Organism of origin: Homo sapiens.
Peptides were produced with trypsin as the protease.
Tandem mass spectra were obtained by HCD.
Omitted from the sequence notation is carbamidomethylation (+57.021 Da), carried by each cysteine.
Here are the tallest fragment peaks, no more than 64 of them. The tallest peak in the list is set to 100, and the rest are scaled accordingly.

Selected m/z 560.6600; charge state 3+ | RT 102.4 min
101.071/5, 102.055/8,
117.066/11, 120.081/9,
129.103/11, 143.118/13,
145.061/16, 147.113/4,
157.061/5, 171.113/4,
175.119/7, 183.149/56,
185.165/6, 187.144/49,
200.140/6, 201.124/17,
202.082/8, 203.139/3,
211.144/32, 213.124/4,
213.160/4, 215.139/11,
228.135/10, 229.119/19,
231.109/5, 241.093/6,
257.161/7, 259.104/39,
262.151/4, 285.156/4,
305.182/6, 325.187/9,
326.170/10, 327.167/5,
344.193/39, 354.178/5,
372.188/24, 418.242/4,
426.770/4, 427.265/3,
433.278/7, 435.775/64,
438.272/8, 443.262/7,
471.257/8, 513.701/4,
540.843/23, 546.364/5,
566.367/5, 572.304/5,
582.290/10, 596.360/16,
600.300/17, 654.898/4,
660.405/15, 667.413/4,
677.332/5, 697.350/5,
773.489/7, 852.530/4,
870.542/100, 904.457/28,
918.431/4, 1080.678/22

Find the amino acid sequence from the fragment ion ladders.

Precursor (3+) at m/z 560.6600: neutral mass 1678.958 Da.

From a start of water plus a proton (19.018), the y ions read from the C-terminal end:
y1 147.113: +128.095 = K
y3 305.182: +158.069 = a gap (could be A + S, or G + T, in either order)
y4 433.278: +128.096 = K
y5 546.364: +113.086 = L/I
y6 660.405: +114.041 = N
y7 773.489: +113.084 = L/I
y8 870.542: +97.053 = P
y10 1080.678: +210.136 = a gap (could be L/I + P, in either order)
Subtracting the last y ion from MH+: 599.29 = an unread stretch

b series, N-terminal residue first, counted from a proton (1.007):
b2 145.061: +144.054 = a gap (could be G + S, in either order)
b3 202.082: +57.021 = G
b4 259.104: +57.022 = G
b5 372.188: +113.084 = L/I
b6 471.257: +99.069 = V
b7 600.300: +129.043 = E
b8 697.350: +97.050 = P

b 697.350 plus y 870.542 differs from the neutral mass plus two protons by 113.08 = L/I

These steps get as far as <gap 144.054>GGLVEPLPLNLK<gap 158.069>K, leaving the gaps open. Any L could be I.

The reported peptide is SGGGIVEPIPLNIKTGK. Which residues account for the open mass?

The gap of 144.054 is SG, calculated 144.053.
The gap of 158.069 is TG, calculated 158.069.
Whole peptide: calculated 1678.962 Da, measured 1678.958.

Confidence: 99%
Interpreted peaks: 102.055 (imm. E) | 117.066 (a2) | 129.103 (y1-H2O) | 143.118 (internal GI-CO) | 145.061 (b2) | 147.113 (y1) | 171.113 (internal GI) | 183.149 (internal PI-CO) | 185.165 (internal IV-CO) | 200.140 (internal LN-CO) | 201.124 (internal VE-CO) | 202.082 (b3) | 211.144 (internal PI) | 213.160 (internal IV) | 228.135 (internal LN) | 229.119 (internal VE) | 231.109 (a4) | 241.093 (b4-H2O) | 259.104 (b4) | 285.156 (internal GGGI) | 305.182 (y3) | 325.187 (internal PLN) | 326.170 (internal VEP) | 344.193 (a5) | 354.178 (b5-H2O) | 372.188 (b5) | 426.770 (y8-H2O^2+) | 427.265 (y8-NH3^2+) | 433.278 (y4) | 435.775 (y8^2+) | 438.272 (internal IPLN) | 443.262 (a6) | 471.257 (b6) | 540.843 (y10^2+) | 546.364 (y5) | 566.367 (internal PLNIK) | 572.304 (a7) | 582.290 (b7-H2O) | 596.360 (y11-H2O^2+) | 600.300 (b7) | 654.898 (y12^2+) | 660.405 (y6) | 667.413 (internal PLNIKT) | 697.350 (b8) | 773.489 (y7) | 852.530 (y8-H2O) | 870.542 (y8) | 1080.678 (y10)